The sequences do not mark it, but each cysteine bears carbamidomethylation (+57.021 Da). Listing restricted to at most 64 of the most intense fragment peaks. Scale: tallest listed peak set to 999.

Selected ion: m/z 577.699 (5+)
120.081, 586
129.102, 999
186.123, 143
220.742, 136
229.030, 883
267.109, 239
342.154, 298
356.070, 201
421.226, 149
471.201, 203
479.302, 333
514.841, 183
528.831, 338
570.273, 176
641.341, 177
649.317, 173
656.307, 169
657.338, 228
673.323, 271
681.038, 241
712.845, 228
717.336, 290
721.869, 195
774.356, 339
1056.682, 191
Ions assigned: 342.154 y2, 471.201 y3, 570.273 y4, 717.336 y5, 657.338 y10^2, 673.323 b6, 774.356 b7, 712.845 y11-NH3^2, 721.869 precursor^4, 120.081 F immonium
Shortlist:
  KLSDDNTIGKEEIQQRLAQFVEHW: 90%
Modified residues: none
Backbone bonds with an ion: 7 of 23
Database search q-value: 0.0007
Measured neutral mass: 2883.459 Da
Order taken from the database: K1-N6, I8-Q14, Q15-Q19, H23-W24

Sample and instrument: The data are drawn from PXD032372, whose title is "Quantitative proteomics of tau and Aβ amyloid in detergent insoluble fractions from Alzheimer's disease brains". Derived from Homo sapiens. 1% sarkosyl extraction of frontal cortex, 100,000g pellet, trypsin or Lys-N digestion, stable isotope labelled standards, label-free LC-MS/MS on Orbitrap. Sample conditions: material: frontal cortex; clinical group: Alzheimer's disease. Digestion: Lys-N. The spectra come from Orbitrap Eclipse, and fragmentation was by HCD.